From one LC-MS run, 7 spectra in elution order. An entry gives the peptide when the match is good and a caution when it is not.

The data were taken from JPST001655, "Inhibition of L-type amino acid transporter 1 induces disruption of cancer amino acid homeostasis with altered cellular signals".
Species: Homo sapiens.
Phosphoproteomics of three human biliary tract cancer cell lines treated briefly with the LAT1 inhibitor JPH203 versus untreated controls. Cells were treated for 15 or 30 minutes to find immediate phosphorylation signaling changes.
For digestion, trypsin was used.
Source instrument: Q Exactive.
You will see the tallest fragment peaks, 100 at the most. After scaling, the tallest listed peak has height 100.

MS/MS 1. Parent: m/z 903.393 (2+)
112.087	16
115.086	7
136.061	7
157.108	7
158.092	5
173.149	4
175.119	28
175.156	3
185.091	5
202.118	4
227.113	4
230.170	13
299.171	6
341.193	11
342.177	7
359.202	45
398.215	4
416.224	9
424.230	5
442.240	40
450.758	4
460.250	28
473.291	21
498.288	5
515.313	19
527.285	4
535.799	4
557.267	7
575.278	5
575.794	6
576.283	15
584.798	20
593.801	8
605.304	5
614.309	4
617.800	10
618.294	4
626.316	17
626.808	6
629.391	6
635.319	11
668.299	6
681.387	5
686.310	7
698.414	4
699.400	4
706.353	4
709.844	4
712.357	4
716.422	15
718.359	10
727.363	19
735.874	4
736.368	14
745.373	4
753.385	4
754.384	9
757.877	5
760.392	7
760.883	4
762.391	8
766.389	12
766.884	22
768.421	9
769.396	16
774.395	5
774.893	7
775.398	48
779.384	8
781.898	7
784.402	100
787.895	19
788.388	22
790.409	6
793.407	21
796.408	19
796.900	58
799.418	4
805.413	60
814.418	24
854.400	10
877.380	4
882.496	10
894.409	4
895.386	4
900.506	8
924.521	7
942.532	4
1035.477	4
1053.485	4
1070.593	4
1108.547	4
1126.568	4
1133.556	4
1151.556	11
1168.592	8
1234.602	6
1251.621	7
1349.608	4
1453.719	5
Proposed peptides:
- [TMT6plex]-ERPSS[Phospho]REDT[Phospho]PSR (probable, 95%)
Mods: a TMT 6/10/11-plex tag on the N-terminus, phosphorylation on S5 and phosphorylation on T9
Calculated mass: 1804.7709 Da
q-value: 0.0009
Source protein: Tight junction protein 2 (TJP2, Q9UDY2)
Annotation: 359.202: y3; 442.240: y4-H3PO4; 175.119: y1; 584.798: b8-H3PO4(2+); 515.313: b2; 112.087: immonium R-NH3; 576.283: b7(2+); 230.170: whole tag; 1151.556: b7; 341.193: y3-H2O; 854.400: parent-H3PO4(2+); 768.421: b5-H3PO4; 1168.592: b8-H3PO4; 686.310: y6-H3PO4; 342.177: y3-NH3; 557.267: y5-H3PO4; 924.521: b6-H3PO4; 157.108: y1-H2O; 498.288: b2-NH3; 681.387: b4-H2O; 158.092: y1-NH3; 527.285: b7-H3PO4(2+); 699.400: b4; 1349.608: b9-H3PO4

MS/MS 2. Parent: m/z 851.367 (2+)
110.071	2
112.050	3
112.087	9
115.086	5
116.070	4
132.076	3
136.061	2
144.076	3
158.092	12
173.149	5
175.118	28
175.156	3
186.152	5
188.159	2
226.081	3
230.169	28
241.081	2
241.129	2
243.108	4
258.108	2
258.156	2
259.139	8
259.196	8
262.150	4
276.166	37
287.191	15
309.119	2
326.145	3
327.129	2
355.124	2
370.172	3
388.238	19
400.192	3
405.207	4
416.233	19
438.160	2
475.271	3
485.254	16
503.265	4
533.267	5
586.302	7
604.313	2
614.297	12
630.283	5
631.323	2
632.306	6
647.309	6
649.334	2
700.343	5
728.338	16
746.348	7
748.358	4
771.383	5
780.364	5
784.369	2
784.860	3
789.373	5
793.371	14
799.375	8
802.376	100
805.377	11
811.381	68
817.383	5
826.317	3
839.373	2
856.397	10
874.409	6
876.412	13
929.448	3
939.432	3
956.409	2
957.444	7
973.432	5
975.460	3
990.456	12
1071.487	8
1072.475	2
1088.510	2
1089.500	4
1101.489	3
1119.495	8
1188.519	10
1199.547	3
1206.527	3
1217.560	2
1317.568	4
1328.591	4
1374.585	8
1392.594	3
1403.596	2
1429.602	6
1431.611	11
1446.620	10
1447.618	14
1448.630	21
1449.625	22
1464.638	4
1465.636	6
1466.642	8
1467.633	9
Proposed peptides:
- [TMT6plex]-GES[Phospho]ENAGTNQETR (confident, 99%)
Mods: a TMT 6/10/11-plex tag on the N-terminus and phosphorylation on S3
Calculated mass: 1700.7206 Da
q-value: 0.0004
Source protein: Serine/arginine-rich splicing factor 4 (SRSF4, Q08170)
Annotation: 802.376: parent-H3PO4(2+); 276.166: y2; 230.169: whole tag; 175.118: y1; 388.238: a2; 416.233: b2; 485.254: b3-H3PO4; 728.338: b5-H3PO4; 287.191: b1; 876.412: y8; 614.297: b4-H3PO4; 158.092: y1-NH3; 990.456: y9; 805.377: y7; 1188.519: y11-H3PO4; 856.397: b7-H3PO4; 112.087: immonium R-NH3; 799.375: b6-H3PO4; 259.139: y2-NH3; 1071.487: b9-H3PO4; 1119.495: y10; 259.196: a1; 957.444: b8-H3PO4; 647.309: y5; 630.283: y5-NH3; 533.267: y4; 973.432: y9-NH3; 1328.591: b11-H3PO4; 405.207: y3; 243.108: internal NQ; 1317.568: y12-H3PO4; 748.358: y6; 1101.489: y10-H2O; 1199.547: b10-H3PO4; 826.317: b5; 258.108: internal QE; 258.156: y2-H2O

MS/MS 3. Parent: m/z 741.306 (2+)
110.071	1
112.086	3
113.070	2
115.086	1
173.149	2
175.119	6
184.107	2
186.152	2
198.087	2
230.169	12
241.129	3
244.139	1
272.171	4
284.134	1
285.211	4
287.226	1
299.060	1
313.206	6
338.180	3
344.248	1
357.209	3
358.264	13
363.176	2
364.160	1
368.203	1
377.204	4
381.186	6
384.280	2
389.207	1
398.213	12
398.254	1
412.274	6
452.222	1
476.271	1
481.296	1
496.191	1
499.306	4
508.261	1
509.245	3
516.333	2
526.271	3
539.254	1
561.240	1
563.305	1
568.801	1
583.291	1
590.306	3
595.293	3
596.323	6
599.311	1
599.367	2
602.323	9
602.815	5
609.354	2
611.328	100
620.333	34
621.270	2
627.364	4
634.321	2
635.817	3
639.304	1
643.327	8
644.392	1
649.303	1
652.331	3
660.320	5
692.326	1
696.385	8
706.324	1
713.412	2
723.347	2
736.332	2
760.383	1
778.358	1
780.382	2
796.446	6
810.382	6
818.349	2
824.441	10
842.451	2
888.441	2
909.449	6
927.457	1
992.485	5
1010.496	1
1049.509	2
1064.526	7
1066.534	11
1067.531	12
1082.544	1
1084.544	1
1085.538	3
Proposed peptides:
- [TMT6plex]-M[Oxidation]VSQS[Phospho]QPGS[Phospho]R (likely, 80%)
- [TMT6plex]-M[Oxidation]VS[Phospho]QSQPGS[Phospho]R (unlikely, 10%)
Source protein: CLIP-associating protein 2 (CLASP2, O75122)
Annotation for the leading candidate: 230.169: whole tag; 398.213: y4-H3PO4; 412.274: b2-CH4SO; 175.119: y1; 499.306: b3-CH4SO; 627.364: b4-CH4SO; 377.204: b1; 112.086: immonium R-NH3; 526.271: y5-H3PO4; 888.441: b6-H3PO4; 476.271: b2; 244.139: y2-H3PO4; 563.305: b3; 760.383: b5-H3PO4; 496.191: y4

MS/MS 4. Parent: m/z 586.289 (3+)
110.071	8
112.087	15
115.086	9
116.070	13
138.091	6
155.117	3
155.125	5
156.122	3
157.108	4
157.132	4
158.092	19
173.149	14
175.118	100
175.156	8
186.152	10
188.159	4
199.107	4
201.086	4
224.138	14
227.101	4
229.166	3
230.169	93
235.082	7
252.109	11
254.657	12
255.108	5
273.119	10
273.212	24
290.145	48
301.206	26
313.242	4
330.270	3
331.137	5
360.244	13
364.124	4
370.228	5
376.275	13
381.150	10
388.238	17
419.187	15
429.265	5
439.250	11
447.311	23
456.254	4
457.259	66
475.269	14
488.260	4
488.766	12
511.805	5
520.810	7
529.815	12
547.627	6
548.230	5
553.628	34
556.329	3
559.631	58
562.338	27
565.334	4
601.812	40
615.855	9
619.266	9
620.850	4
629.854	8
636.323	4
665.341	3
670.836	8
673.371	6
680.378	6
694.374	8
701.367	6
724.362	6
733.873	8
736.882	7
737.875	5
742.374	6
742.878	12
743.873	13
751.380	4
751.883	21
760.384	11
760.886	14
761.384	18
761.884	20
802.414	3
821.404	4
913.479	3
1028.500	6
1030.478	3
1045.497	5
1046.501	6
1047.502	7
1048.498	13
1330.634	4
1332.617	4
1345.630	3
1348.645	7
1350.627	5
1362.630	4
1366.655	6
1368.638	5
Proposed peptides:
- [TMT6plex]-ASS[Phospho]PEK[TMT6plex]AEEDR (confident, 99%)
Mods: a TMT 6/10/11-plex tag on the N-terminus, phosphorylation on S3 and a TMT 6/10/11-plex tag on K6
Calculated mass: 1755.8446 Da
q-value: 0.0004
Source protein: EH domain-binding protein 1-like protein 1 (EHBP1L1, Q8N3D4)
Annotation: 175.118: y1; 230.169: whole tag; 457.259: b3-H3PO4; 290.145: y2; 601.812: y8(2+); 553.628: parent-H3PO4(3+); 301.206: b1; 273.212: a1; 158.092: y1-NH3; 388.238: b2; 419.187: y3; 112.087: immonium R-NH3; 360.244: a2; 742.878: b10-H3PO4(2+); 488.766: y6(2+); 273.119: y2-NH3; 619.266: y5; 520.810: b6-H3PO4(2+); 370.228: b2-H2O; 548.230: y4; 620.850: b8-H3PO4(2+); 157.108: y1-H2O; 636.323: y9-H3PO4(2+); 913.479: internal PEK[TMT6plex]AEE; 556.329: b7-H3PO4(2+)

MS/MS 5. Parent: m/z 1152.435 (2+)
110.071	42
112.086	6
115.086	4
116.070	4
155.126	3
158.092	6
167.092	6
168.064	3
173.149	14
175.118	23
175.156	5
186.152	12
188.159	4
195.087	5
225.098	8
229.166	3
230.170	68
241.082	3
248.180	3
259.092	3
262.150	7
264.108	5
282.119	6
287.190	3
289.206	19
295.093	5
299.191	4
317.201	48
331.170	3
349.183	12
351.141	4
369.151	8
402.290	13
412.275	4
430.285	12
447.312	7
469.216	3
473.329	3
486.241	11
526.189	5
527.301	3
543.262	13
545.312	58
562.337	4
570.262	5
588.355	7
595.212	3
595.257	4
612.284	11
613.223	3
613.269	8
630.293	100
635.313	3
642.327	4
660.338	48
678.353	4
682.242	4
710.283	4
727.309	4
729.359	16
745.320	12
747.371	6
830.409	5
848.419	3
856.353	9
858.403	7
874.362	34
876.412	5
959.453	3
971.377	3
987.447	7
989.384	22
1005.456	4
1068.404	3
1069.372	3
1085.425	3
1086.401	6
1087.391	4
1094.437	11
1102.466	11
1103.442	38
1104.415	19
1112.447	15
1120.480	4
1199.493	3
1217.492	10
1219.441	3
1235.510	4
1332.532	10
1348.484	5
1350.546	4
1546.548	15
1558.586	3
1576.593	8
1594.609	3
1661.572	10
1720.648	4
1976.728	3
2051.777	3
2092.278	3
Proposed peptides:
- [TMT6plex]-SLDDS[Phospho]EEDDDEDSGHSSR (confident, 99%)
Mods: a TMT 6/10/11-plex tag on the N-terminus and phosphorylation on S5
Calculated mass: 2302.8550 Da
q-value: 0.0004
Source protein: Polycystin-2 (PKD2, Q13563)
Annotation: 630.293: y6; 230.170: whole tag; 545.312: b3; 317.201: b1; 660.338: b4; 110.071: immonium H; 1103.442: parent-H3PO4(2+); 874.362: y8; 175.118: y1; 989.384: y9; 1104.415: y10; 289.206: a1; 729.359: b5-H3PO4; 1546.548: y14-H3PO4; 402.290: a2; 543.262: y5; 430.285: b2; 349.183: y3; 745.320: y7; 1102.466: b8-H3PO4; 612.284: y6-H2O; 486.241: y4; 1217.492: b9-H3PO4; 1332.532: b10-H3PO4; 1661.572: y15-H3PO4; 856.353: y8-H2O; 1576.593: b12-H3PO4; 225.098: internal HS; 369.151: internal SGHS; 613.269: y6-NH3; 858.403: b6-H3PO4; 987.447: b7-H3PO4; 262.150: y2; 112.086: immonium R-NH3; 158.092: y1-NH3; 282.119: internal SGH; 1086.401: y10-H2O; 167.092: internal GH-CO; 195.087: internal GH; 1348.484: y12; 264.108: internal SGH-H2O; 1087.391: y10-NH3; 642.327: b4-H2O; 727.309: y7-H2O; 412.275: b2-H2O; 1720.648: b14-H3PO4; 469.216: y4-NH3; 1219.441: y11; 527.301: b3-H2O; 1085.425: b7; 331.170: y3-H2O; 971.377: y9-H2O; 259.092: internal EE; 241.082: internal EE-H2O

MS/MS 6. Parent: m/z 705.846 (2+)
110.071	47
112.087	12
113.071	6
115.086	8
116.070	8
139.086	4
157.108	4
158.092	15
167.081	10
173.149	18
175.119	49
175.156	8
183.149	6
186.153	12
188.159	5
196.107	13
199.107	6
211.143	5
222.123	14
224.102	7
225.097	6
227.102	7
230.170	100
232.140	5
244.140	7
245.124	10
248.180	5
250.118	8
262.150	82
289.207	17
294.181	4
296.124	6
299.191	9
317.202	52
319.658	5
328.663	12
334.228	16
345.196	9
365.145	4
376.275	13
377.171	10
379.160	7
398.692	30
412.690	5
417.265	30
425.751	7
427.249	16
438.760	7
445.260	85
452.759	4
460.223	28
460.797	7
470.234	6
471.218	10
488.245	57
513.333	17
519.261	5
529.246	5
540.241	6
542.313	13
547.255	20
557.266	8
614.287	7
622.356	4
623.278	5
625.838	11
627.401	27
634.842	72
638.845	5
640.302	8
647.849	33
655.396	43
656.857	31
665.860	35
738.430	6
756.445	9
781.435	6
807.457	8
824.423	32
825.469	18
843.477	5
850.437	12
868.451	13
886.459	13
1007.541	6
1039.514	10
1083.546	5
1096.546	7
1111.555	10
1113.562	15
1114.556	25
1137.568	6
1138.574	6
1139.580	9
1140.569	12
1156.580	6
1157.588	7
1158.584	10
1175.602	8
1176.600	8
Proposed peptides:
- [TMT6plex]-SQPLTS[Phospho]PESR (confident, 99%)
Mods: a TMT 6/10/11-plex tag on the N-terminus and phosphorylation on S6
Calculated mass: 1409.6755 Da
Source protein: Utrophin (UTRN, P46939)
Annotation: 230.170: whole tag; 445.260: b2; 262.150: y2; 488.245: y4; 317.202: b1; 175.119: y1; 655.396: b4; 656.857: parent-H3PO4(2+); 417.265: a2; 627.401: a4; 825.469: b6-H3PO4; 289.207: a1; 427.249: b2-H2O; 158.092: y1-NH3; 542.313: b3; 868.451: y8-H3PO4; 112.087: immonium R-NH3; 245.124: y2-NH3; 471.218: y4-NH3; 756.445: b5; 557.266: y5-H3PO4; 244.140: y2-H2O; 738.430: b5-H2O; 470.234: y4-H2O; 157.108: y1-H2O

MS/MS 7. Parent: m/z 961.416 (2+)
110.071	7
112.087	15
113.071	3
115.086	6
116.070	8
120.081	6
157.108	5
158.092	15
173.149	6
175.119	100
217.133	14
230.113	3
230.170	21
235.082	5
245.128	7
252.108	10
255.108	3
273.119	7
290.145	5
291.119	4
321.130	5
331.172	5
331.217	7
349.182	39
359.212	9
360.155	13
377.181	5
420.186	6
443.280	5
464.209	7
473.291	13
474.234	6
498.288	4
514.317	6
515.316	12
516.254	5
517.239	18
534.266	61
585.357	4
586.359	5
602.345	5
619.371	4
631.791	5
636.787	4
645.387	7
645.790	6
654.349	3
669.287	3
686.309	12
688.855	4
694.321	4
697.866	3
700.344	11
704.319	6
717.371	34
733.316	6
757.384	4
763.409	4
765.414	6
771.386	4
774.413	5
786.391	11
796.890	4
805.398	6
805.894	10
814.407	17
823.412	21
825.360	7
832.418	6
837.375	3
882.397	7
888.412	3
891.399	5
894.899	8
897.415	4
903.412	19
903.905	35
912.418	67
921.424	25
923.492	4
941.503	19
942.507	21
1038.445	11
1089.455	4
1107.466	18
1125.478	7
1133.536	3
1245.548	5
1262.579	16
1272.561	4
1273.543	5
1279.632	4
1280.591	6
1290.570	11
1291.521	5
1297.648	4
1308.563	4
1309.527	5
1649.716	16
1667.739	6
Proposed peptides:
- [TMT6plex]-ERSDS[Phospho]GGSSSEPFDR (probable, 90%)
Mods: a TMT 6/10/11-plex tag on the N-terminus and phosphorylation on S5
Calculated mass: 1920.8054 Da
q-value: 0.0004
Source protein: Protein PRRC2A (PRRC2A, P48634)
Annotation: 175.119: y1; 912.418: parent-H3PO4(2+); 534.266: y4; 717.371: b4; 230.170: whole tag; 517.239: y4-NH3; 1107.466: y11-H3PO4; 1649.716: b14-H3PO4; 112.087: immonium R-NH3; 158.092: y1-NH3; 217.133: internal PF-CO; 360.155: internal PFD; 515.316: b2; 1290.570: b11-H3PO4; 1038.445: y10; 700.344: b4-NH3; 786.391: b5-H3PO4; 359.212: b1; 825.360: b14-H3PO4(2+); 245.128: internal PF; 331.217: a1; 273.119: y2-NH3; 120.081: immonium F; 733.316: y6-NH3; 420.186: y3-NH3; 645.790: b11-H3PO4(2+); 290.145: y2; 602.345: b3; 516.254: y4-H2O; 1309.527: y13-H3PO4; 157.108: y1-H2O; 498.288: b2-NH3; 694.321: b12-H3PO4(2+); 837.375: y7